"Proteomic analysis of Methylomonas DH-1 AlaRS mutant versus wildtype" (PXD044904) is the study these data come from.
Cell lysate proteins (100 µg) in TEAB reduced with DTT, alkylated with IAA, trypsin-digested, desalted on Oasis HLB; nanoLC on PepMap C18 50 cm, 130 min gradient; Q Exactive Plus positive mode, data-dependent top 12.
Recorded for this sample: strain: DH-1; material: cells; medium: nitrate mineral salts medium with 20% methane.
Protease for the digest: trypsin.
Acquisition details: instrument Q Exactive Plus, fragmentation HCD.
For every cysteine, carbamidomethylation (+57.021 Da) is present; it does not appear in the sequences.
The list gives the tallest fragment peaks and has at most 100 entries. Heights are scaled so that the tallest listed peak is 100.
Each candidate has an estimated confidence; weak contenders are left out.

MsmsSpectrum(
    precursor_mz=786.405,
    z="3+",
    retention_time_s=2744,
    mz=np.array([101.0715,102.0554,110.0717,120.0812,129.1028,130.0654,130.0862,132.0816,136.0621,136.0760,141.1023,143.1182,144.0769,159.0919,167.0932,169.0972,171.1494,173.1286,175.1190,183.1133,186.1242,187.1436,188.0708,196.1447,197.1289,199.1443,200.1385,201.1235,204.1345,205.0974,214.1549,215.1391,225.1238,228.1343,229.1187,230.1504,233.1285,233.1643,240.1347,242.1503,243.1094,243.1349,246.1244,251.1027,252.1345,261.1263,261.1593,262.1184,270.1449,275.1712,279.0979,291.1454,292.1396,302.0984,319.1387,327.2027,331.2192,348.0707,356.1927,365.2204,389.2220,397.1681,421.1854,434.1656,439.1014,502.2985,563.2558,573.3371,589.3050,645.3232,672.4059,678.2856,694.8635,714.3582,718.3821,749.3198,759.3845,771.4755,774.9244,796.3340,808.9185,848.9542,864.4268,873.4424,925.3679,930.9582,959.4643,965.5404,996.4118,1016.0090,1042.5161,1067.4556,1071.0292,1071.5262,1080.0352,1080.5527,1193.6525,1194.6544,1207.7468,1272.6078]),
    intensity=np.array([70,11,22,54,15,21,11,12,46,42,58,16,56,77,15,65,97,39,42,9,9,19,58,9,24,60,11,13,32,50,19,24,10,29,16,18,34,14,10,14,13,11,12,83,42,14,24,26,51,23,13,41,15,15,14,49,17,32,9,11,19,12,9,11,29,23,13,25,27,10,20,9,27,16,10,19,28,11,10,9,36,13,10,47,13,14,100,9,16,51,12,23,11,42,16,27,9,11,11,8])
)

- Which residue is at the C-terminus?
  Arginine (R).

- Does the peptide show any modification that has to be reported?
  Modifications to report: none.

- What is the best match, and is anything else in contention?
  VVQLGDEVEVMVLEIDEERR (almost certain)

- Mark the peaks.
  {"101.0715": "Imm-Q", "102.0554": "Imm-E", "171.1494": "a2", "175.1190": "y1", "199.1443": "b2", "302.0984": "internal GDE", "327.2027": "b3", "331.2192": "y2", "589.3050": "y4", "645.3232": "y10^2", "694.8635": "y11^2", "759.3845": "y12^2", "808.9185": "y13^2", "864.4268": "y14-18^2", "873.4424": "y14^2", "930.9582": "y15^2", "959.4643": "y16^2", "1016.0090": "y17^2", "1042.5161": "y8-17", "1071.0292": "y18-18^2", "1071.5262": "y18-17^2", "1080.0352": "y18^2"}

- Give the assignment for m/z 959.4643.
  Identity of m/z 959.4643: y16^2 - the last 16 residues (GDEVEVMVLEIDEERR), charge 2+.

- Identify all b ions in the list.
  b2 and b3.